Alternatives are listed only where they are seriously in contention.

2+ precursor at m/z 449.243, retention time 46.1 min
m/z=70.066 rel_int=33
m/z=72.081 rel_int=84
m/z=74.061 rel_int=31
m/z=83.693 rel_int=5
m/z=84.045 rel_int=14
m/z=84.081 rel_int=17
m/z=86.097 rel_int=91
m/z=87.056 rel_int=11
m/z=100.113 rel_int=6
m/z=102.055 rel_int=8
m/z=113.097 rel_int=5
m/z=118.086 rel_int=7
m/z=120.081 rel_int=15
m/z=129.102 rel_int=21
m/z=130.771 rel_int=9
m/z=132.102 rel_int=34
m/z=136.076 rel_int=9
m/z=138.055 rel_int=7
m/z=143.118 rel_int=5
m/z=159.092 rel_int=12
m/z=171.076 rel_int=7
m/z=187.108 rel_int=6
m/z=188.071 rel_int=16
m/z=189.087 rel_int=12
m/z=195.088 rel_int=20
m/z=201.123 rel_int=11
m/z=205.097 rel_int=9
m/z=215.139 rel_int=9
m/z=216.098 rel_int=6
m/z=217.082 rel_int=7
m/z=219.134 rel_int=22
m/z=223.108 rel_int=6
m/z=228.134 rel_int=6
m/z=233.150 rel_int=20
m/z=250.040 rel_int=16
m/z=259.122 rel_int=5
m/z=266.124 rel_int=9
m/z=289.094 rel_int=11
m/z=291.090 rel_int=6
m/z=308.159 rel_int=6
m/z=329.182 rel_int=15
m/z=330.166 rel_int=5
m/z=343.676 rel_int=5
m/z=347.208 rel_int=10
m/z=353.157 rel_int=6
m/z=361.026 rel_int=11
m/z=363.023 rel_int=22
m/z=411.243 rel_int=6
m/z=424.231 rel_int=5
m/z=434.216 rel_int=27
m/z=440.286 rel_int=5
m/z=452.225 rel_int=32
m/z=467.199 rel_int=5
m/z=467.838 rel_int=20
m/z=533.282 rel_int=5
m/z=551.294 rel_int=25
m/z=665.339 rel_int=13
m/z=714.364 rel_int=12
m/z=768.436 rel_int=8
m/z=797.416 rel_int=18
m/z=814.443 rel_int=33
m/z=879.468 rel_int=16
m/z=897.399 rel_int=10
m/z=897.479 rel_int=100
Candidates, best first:
1. GHASVVNTL | 0.99
Modifications: none; Calculated mass: 896.4716 Da; Matched intensity: 52%; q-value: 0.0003; Source protein: Ankyrin repeat domain-containing protein 50 (ANKRD50, Q9ULJ7); Organism: Homo sapiens; Neutral mass: 896.471 Da; Residues the ladder does not order: G1-H2
What each peak is: 72.081 -> imm. V; 74.061 -> imm. T; 86.097 -> imm. L/I; 87.056 -> imm. N; 132.102 -> y1; 195.088 -> b2; 215.139 -> y2-H2O; 233.150 -> y2; 266.124 -> b3; 329.182 -> y3-H2O; 330.166 -> y3-NH3; 353.157 -> b4; 424.231 -> a5; 434.216 -> b5-H2O; 452.225 -> b5; 533.282 -> b6-H2O; 551.294 -> b6; 665.339 -> b7; 897.479 -> prec

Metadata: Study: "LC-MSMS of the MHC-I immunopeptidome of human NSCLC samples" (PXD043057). Sample species: Homo sapiens. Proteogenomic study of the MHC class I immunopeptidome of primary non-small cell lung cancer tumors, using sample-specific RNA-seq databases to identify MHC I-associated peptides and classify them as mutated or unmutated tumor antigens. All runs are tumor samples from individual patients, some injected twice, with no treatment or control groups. The sample: material: lung tumor tissue; clinical group: non-small cell lung carcinoma; extract: MHC class I immunoprecipitation (W6/32), eluted peptides. No protease was used to prepare these peptides. Tandem mass spectra were obtained on orbitrap.